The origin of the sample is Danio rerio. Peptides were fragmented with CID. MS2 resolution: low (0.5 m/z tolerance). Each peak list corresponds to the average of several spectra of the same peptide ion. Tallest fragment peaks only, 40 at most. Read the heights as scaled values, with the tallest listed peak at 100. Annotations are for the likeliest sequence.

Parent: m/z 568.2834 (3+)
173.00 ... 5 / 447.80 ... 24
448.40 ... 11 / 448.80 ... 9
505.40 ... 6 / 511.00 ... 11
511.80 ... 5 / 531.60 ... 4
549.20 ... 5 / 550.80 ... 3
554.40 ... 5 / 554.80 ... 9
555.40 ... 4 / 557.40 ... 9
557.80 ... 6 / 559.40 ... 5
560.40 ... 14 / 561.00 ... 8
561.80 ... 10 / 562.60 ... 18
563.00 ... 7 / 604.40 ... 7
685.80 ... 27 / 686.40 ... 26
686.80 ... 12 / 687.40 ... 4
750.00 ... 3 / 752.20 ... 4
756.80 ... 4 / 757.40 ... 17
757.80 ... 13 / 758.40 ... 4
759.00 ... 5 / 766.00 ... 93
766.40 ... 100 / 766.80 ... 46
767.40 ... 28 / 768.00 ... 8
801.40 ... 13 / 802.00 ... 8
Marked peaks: 447.80: y7^2, 554.80: y9^2, 604.40: y10^2, 685.80: y11^2, 766.00: y12^2, 511.00: y12^3, 801.40: y13^2, 173.00: b2, 562.60: prec-18^3
Assignment: TAC(cam)YVVDDKELYVK
Certainty: 99%
Modified residues: carbamidomethylation on C3
Calculated monoisotopic mass: 1701.8284 Da
Bond coverage: 6 of 13
Stretches of unproven order: V6-D7, D8-K14